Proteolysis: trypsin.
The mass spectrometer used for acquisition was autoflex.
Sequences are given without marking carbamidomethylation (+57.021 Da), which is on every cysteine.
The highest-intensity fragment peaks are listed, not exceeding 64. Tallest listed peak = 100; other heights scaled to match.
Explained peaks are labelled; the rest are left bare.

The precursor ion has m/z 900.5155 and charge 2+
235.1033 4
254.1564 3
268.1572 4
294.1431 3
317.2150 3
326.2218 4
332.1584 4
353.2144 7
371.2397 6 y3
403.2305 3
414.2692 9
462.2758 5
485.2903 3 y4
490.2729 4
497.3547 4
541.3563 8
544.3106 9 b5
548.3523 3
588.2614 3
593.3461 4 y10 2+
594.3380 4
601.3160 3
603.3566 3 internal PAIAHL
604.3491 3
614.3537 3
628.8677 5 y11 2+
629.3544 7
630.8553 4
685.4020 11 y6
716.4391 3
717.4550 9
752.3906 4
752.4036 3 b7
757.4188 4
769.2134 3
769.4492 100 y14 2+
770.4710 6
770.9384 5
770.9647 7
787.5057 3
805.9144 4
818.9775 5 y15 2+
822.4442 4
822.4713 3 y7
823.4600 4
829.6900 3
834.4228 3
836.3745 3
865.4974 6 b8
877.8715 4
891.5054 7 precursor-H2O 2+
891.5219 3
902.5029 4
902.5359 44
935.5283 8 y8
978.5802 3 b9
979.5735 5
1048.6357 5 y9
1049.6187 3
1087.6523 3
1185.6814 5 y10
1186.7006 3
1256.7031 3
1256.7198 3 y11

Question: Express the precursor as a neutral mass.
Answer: 1799.016 Da, obtained as 2 × (m/z − 1.00728).

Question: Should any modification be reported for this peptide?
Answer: Negative.

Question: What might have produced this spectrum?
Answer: YVPAIAHLIHSLNPVR (prob. 99%)

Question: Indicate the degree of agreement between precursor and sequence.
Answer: Expected m/z 900.5176; deviation -2.3 ppm.

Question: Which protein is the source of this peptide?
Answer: Probable serine carboxypeptidase CPVL (CPVL, Q9H3G5), residues 209 to 224.

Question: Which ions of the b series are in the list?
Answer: b5, b7, b8 and b9.